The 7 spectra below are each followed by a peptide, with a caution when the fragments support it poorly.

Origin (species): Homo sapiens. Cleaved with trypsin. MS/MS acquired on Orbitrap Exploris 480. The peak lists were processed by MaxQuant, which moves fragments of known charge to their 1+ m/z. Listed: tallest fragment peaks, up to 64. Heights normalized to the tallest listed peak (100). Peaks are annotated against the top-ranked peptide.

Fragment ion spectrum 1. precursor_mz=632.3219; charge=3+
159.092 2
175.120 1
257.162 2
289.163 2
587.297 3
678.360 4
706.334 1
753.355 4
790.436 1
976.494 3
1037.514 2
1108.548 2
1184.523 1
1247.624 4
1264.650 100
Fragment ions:
| m/z | ion |
|---|---|
| 257.162 | a2 |
| 753.355 | y7 |
| 1184.523 | y12 |
Assignment: (+57.02)-NLTVILSDASAPGEGEHK
Estimated confidence: very low, 35%

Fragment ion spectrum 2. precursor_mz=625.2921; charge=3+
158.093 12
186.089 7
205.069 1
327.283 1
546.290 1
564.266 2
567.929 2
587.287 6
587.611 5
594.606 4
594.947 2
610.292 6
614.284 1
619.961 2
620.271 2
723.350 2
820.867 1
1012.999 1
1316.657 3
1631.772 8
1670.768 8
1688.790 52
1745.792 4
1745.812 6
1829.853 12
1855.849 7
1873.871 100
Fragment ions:
| m/z | ion |
|---|---|
| 158.093 | a2 |
| 186.089 | b2 |
| 546.290 | y6 |
| 723.350 | y13(2+) |
| 820.867 | b16(2+) |
| 1316.657 | y12 |
| 1631.772 | y15 |
| 1670.768 | y16-H2O |
| 1688.790 | y16 |
| 1873.871 | precursor |
Assignment: (+57.02)-GAGGEENKENERPSAGSK
Estimated confidence: very low, 35%
Alternatives: GAGGE(+57.02)ENKENERPSAGSK (very low, 5%)

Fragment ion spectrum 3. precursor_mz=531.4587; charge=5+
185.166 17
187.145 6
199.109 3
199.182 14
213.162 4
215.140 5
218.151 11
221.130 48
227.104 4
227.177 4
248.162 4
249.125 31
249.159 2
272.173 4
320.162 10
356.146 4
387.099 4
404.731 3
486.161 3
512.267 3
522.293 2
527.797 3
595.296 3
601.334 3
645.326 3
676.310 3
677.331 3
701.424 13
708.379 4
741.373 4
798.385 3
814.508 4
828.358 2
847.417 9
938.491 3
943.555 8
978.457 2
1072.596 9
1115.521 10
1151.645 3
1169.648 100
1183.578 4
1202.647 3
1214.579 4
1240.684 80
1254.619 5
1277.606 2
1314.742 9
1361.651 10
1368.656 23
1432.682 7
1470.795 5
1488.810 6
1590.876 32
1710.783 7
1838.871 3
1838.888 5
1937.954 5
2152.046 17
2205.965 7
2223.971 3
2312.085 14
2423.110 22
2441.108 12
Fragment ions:
| m/z | ion |
|---|---|
| 185.166 | a2 |
| 213.162 | b2 |
| 218.151 | y2 |
| 798.385 | y13(2+) |
| 847.417 | y7 |
| 978.457 | y8 |
| 1115.521 | y9 |
| 1214.579 | y10 |
| 1277.606 | y21(2+) |
| 1361.651 | y11 |
| 1432.682 | y12 |
| 1710.783 | y14 |
| 1838.871 | y15 |
| 1937.954 | y16 |
| 2152.046 | y18 |
| 2312.085 | y19 |
| 2423.110 | y20-H2O |
| 2441.108 | y20 |
Assignment: VIEC(+57.02)DVVKDYAFVHMEK(+57.02)EADAK
Estimated confidence: low, 40%
Alternatives: VIEC(+57.02)DVVKDYAFVHME(+57.02)KEADAK (very low, 10%); VIEC(+57.02)DVVKDYAFVHMEKE(+57.02)ADAK (very low, 10%); VIEC(+57.02)DVVKDYAFVHMEKEAD(+57.02)AK (very low, 10%)

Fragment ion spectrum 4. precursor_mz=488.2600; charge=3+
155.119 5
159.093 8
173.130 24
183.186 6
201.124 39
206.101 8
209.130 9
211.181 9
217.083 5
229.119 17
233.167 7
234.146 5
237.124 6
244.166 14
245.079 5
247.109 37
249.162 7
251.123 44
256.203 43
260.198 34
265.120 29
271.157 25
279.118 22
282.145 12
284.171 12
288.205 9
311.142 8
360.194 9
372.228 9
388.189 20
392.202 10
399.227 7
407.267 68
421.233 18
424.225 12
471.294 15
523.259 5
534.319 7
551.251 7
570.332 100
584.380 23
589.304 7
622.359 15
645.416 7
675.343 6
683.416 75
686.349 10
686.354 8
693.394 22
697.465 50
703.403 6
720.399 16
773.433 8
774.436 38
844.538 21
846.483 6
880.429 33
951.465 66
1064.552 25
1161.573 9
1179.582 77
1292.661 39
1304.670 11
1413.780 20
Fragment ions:
| m/z | ion |
|---|---|
| 159.093 | imm. W |
| 256.203 | a2 |
| 284.171 | y2 |
| 399.227 | b3 |
| 421.233 | y3 |
| 534.319 | y4 |
| 720.399 | y5 |
| 880.429 | y6 |
| 951.465 | y7 |
| 1064.552 | y8 |
| 1292.661 | y10 |
Assignment: (+57.02)-LLDIAC(+57.02)WIHHK
Estimated confidence: medium, 65%
Alternatives: LLD(+57.02)IAC(+57.02)WIHHK (very low, 5%)

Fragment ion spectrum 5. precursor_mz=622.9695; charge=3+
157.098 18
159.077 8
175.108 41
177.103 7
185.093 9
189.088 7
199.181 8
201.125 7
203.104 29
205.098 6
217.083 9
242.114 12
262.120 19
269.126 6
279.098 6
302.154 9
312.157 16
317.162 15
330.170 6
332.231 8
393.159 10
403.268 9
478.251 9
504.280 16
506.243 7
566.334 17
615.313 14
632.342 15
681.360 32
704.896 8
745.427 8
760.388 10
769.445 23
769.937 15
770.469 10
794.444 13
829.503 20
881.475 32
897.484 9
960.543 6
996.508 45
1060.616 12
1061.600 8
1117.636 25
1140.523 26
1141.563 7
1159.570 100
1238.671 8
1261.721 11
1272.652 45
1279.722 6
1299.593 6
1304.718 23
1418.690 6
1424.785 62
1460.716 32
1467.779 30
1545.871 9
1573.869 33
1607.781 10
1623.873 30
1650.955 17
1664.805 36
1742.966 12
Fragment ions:
| m/z | ion |
|---|---|
| 159.077 | internal TG |
| 175.108 | a2 |
| 177.103 | internal GF-CO |
| 185.093 | b2-H2O |
| 201.125 | internal SL |
| 203.104 | b2 |
| 205.098 | internal GF |
| 242.114 | b3-H2O |
| 262.120 | internal GFG |
| 279.098 | internal YD |
| 302.154 | internal GMI |
| 332.231 | y2 |
| 393.159 | internal GFGM |
| 403.268 | y3 |
| 566.334 | y4 |
| 681.360 | y5 |
| 794.444 | y6 |
| 881.475 | y7 |
| 996.508 | y8 |
| 1141.563 | y9-H2O |
| 1159.570 | y9 |
| 1272.652 | y10 |
| 1460.716 | y12 |
| 1607.781 | y13 |
| 1664.805 | y14 |
Assignment: TTGFGMIYDSLDYAK(+57.02)K
Estimated confidence: low, 60%
Alternatives: TTGFGMIYDSLDYAKK(+57.02) (very low, 15%)

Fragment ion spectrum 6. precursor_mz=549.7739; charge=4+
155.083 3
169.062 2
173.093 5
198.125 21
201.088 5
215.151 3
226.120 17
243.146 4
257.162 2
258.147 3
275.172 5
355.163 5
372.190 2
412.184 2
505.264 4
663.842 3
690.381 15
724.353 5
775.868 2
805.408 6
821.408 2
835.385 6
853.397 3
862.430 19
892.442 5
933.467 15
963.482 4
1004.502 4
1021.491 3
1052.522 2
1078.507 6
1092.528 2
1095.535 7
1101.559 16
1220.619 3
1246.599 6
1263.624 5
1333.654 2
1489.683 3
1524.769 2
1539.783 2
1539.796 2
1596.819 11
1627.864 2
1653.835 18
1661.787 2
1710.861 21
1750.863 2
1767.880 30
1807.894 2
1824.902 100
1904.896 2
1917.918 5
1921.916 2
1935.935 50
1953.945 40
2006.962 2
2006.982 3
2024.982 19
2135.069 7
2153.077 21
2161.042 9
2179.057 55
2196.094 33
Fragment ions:
| m/z | ion |
|---|---|
| 155.083 | internal PG |
| 173.093 | internal AE-CO |
| 201.088 | internal AE |
| 215.151 | a2 |
| 226.120 | b2-NH3 |
| 243.146 | b2 |
| 257.162 | y2-H2O |
| 258.147 | y2-NH3 |
| 275.172 | y2 |
| 355.163 | b3-NH3 |
| 372.190 | b3 |
| 412.184 | b4-NH3 |
| 505.264 | y4 |
| 663.842 | y14(2+) |
| 690.381 | y6 |
| 805.408 | y7 |
| 853.397 | b10-NH3 |
| 862.430 | y8 |
| 933.467 | y9 |
| 1004.502 | y10 |
| 1078.507 | b13-NH3 |
| 1095.535 | b13 |
| 1101.559 | y11 |
| 1246.599 | b15-NH3 |
| 1263.624 | b15 |
| 1489.683 | b18-NH3 |
| 1539.783 | y16 |
| 1596.819 | y17 |
| 1653.835 | y18 |
| 1710.861 | y19 |
| 1750.863 | y20-NH3 |
| 1767.880 | y20 |
| 1824.902 | y21 |
| 1904.896 | b22-NH3 |
| 1921.916 | b22 |
| 1935.935 | y22-H2O |
| 1953.945 | y22 |
| 2006.962 | y23-H2O |
| 2024.982 | y23 |
| 2196.094 | precursor |
Assignment: (+43.01)-KAEGGGGGGRPGAPAAGDGKTEQK
Estimated confidence: medium, 80%
Alternatives: K(+43.01)AEGGGGGGRPGAPAAGDGKTEQK (very low, 5%)
Protein: Heterogeneous nuclear ribonucleoprotein U (HNRNPU, Q00839)

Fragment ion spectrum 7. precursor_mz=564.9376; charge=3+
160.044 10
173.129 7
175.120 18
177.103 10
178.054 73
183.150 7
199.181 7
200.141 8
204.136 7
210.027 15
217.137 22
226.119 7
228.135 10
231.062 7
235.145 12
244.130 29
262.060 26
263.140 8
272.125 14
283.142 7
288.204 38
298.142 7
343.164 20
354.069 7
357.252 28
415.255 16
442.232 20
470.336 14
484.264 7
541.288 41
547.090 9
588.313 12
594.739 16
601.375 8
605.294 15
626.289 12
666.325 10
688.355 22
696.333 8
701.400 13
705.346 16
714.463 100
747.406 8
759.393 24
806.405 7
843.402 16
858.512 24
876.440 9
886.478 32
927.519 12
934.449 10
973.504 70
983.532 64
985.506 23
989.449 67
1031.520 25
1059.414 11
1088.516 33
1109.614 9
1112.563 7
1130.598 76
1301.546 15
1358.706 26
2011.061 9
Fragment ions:
| m/z | ion |
|---|---|
| 175.120 | y1 |
| 484.264 | y4 |
| 541.288 | y5 |
| 688.355 | y6 |
| 759.393 | y7 |
Assignment: LKC(+57.02)KN(+0.98)C(+57.02)EAFGHTAR
Estimated confidence: medium, 75%